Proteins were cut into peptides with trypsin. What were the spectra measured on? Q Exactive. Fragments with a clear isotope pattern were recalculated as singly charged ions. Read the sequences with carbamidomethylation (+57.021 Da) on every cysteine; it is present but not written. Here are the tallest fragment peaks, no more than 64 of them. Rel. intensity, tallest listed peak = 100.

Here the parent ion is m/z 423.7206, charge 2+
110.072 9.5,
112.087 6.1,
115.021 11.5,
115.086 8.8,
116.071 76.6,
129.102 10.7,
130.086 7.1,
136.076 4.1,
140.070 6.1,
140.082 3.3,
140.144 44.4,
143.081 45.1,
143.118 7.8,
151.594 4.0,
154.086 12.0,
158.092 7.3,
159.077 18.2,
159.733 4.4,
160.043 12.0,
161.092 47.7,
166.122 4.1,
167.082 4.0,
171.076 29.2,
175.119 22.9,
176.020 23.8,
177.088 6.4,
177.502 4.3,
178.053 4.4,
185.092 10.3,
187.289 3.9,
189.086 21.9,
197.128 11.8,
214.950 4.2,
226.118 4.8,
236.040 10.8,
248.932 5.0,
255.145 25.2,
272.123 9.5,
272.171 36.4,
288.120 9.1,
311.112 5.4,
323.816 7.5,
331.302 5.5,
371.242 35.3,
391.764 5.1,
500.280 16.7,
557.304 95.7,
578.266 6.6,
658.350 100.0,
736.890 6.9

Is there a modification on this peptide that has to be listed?
No, none to report.

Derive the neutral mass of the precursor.
Taking the proton mass 1.00728 off the m/z and then multiplying by 2 gives 845.427 Da.

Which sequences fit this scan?
STTGEVPR
Conf.: confident, 99%
Competing matches: none

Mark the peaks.
112.087 is imm R-17, 158.092 is y1-17, 159.077 is internal TG, 161.092 is a2, 171.076 is b2-18, 175.119 is y1, 189.086 is b2, 197.128 is internal VP, 255.145 is y2-17, 272.123 is b3-18, 272.171 is y2, 288.120 is internal TGE, 371.242 is y3, 500.280 is y4, 557.304 is y5, 658.350 is y6

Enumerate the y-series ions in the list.
y1, y2, y3, y4, y5 and y6.

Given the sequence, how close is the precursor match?
With a calculated m/z of 423.7194, the error comes to +2.8 ppm.

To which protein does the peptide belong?
6,7-dimethyl-8-ribityllumazine synthase (ribH, Q31KZ5), residues 159 to 166.